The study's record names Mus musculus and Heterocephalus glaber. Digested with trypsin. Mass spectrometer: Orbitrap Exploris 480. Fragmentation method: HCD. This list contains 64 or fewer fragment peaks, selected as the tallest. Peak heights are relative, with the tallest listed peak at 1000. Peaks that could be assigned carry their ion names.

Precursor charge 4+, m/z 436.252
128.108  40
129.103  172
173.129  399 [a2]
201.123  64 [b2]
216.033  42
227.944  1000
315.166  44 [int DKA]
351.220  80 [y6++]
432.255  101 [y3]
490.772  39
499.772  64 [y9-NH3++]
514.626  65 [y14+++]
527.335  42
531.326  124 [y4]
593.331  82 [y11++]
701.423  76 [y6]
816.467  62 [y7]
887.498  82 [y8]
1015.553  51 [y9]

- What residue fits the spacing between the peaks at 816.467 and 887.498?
  The gap comes to 71.031. The residue that fits is alanine (A), residue mass 71.037.

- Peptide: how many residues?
  16 residues.

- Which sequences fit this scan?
  TVLDKAVQADGLVKER
Probability: 99%

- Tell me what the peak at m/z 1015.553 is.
  m/z 1015.553 is identified as y9, representing the last 9 residues (QADGLVKER), charge 1+.

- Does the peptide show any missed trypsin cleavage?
  Cleavage was missed after K5 and K14, for a total of 2.